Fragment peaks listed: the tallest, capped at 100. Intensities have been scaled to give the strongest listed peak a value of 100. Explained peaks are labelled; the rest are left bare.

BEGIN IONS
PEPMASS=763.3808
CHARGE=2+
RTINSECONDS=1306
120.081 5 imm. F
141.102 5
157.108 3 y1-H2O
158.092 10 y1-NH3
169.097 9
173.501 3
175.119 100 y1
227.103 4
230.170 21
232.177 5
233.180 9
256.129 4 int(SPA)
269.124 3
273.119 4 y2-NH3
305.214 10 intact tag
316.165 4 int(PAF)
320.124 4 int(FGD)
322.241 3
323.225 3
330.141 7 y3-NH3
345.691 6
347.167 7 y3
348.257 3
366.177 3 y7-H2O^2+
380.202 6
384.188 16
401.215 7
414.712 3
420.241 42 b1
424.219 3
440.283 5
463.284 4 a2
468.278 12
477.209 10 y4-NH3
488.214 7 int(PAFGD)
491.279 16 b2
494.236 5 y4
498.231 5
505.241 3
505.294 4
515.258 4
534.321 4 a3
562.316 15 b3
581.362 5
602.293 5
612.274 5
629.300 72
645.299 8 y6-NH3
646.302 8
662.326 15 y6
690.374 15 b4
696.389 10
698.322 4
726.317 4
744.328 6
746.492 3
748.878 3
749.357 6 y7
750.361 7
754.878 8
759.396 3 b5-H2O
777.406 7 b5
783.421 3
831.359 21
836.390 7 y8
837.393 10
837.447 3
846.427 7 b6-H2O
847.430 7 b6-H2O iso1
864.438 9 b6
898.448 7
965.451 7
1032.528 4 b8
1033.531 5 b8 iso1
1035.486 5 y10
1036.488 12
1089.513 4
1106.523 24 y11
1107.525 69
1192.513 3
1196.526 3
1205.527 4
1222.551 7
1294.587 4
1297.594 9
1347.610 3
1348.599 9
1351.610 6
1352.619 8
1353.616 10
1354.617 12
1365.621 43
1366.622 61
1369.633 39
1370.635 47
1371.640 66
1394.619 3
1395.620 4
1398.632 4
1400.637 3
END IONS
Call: [TMTpro]-DAAQSSPAFGDR
Conf.: confident, 99%
Precursor mass error: -1.5 ppm
Share of listed intensity explained: 34%
Bonds covered: 9 of 11
From protein: Delta-aminolevulinic acid dehydratase (Alad, P06214)
Location: 210-221
Protein's organism: Rattus norvegicus

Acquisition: Origin (species): Rattus norvegicus. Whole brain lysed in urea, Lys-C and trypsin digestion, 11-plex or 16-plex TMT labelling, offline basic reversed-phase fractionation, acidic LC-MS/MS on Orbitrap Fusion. Experimental condition: material: whole brain. The protease used was trypsin. Spectra were recorded on Orbitrap Fusion using HCD fragmentation.